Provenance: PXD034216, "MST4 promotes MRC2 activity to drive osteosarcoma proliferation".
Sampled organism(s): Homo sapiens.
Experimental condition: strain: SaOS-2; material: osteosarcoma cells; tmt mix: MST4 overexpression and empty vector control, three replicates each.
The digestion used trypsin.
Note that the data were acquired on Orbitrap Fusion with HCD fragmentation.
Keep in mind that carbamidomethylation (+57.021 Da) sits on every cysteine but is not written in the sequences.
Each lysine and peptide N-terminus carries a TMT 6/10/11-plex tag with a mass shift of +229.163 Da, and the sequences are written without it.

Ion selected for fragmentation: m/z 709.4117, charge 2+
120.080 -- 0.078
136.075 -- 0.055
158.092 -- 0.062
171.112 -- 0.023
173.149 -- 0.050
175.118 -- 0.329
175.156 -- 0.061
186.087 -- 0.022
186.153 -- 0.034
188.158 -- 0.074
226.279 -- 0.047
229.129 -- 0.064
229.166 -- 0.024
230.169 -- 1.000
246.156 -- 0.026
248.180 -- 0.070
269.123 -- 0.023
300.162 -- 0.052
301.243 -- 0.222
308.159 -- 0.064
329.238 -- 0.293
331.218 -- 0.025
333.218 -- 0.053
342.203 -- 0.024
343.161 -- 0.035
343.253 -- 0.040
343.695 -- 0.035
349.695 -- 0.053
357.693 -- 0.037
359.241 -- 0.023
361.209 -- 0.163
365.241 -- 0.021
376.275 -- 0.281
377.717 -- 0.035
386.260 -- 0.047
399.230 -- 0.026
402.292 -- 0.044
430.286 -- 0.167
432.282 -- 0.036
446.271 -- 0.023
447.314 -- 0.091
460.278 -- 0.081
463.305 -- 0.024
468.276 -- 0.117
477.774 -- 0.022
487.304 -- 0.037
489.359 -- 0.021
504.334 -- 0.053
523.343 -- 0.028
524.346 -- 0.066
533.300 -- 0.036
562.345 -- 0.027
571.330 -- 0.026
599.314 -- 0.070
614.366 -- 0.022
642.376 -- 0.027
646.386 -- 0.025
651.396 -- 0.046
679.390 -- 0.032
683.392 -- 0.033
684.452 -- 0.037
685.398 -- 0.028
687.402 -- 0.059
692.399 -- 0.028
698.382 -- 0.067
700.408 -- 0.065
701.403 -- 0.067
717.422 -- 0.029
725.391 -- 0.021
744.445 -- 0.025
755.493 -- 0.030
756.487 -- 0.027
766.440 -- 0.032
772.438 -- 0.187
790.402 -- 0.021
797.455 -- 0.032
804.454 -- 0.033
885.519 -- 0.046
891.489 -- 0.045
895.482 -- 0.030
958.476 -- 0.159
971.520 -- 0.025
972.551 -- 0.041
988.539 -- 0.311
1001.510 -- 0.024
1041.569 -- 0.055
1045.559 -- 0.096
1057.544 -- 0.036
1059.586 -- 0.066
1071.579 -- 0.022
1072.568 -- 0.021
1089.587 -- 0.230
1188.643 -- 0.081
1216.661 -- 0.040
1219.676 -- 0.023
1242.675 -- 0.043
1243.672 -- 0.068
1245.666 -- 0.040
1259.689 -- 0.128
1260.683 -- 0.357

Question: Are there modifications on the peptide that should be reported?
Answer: No, none to report.

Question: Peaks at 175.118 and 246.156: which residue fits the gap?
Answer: The residue mass of alanine (A) is 71.037, which matches the gap of 71.038.

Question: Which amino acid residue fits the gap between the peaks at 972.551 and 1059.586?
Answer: Peak-to-peak difference 87.035; matches serine (S), residue mass 87.032.

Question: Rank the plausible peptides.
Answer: VTPSSAISSIAR (confidence 0.99)

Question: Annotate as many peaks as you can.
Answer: 175.118 = y1 | 246.156 = y2 | 359.241 = y3 | 446.271 = y4 | 533.300 = y5 | 646.386 = y6 | 717.422 = y7 | 804.454 = y8 | 891.489 = y9 | 988.539 = y10 | 1089.587 = y11 | 329.238 = b1 | 430.286 = b2 | 614.366 = b4 | 701.403 = b5 | 772.438 = b6 | 885.519 = b7 | 972.551 = b8 | 1059.586 = b9 | 158.092 = y1-17 | 229.129 = y2-17 | 971.520 = y10-17 | 1071.579 = y11-18 | 1072.568 = y11-17 | 683.392 = b5-18 | 1041.569 = b9-18 | 301.243 = a1 | 402.292 = a2 | 744.445 = a6 | 700.408 = p-18^2 | 343.161 = int PSSA | 230.169 = intact tag

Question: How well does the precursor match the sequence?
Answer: The theoretical m/z is 709.4142, which gives an error of -3.6 ppm.

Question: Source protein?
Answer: Enhancer of polycomb homolog 2 (EPC2, Q52LR7), residues 773 to 784.

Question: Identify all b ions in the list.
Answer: b1, b2, b4, b5, b6, b7, b8 and b9.